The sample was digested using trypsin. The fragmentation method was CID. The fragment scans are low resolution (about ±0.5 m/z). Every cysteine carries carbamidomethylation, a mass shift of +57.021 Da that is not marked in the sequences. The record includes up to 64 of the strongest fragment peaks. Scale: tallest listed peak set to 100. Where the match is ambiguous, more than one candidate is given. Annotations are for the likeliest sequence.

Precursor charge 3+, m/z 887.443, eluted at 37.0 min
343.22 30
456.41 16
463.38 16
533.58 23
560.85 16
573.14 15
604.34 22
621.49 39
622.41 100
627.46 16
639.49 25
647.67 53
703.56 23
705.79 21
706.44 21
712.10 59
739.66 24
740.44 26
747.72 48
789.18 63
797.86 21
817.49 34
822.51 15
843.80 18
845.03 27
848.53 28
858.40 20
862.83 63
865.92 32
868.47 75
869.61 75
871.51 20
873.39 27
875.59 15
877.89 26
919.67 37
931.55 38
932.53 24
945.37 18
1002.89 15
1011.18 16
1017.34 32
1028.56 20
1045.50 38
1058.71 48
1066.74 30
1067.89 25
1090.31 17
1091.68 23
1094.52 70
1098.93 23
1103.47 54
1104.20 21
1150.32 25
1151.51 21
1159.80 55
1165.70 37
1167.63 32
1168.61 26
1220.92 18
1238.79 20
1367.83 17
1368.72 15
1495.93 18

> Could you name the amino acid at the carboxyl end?
Lysine, K.

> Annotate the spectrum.
y(3) +PVK: 343.22
y(4) +L: 456.41
y(8): 919.67
y(9) +F: 1066.74
y(10) +T: 1167.63
y(11) +A: 1238.79
y(12) +E: 1367.83
y(13) +Q: 1495.93
y(15)++ +PH: 865.92
b(7): 817.49
b(8) +N: 931.55
b(9) +P: 1028.56
b(10) +H: 1165.70
b(11)++ +Q: 647.67
b(12)++ +E: 712.10
b(13)++ +A: 747.72
b(14)++ +T: 797.86
b(15)++ +F: 871.51
b(17)++ +YQ: 1017.34
b(19)++ +TA: 1103.47
b(20)++ +L: 1159.80
b(14)-H2O++: 789.18
b(18)-H2O++: 1058.71
b(8) isotope: 932.53
y(10) isotope: 1168.61
y(12) isotope: 1368.72

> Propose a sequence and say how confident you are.
[Gln->pyro-Glu]-QSLRYGENPHQEATFYQTALPVK 99%

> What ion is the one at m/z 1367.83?
Peak m/z 1367.83 -> y(12): the last 12 residues (EATFYQTALPVK), charge 1+.

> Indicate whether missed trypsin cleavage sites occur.
Number missed: 1, directly after R4.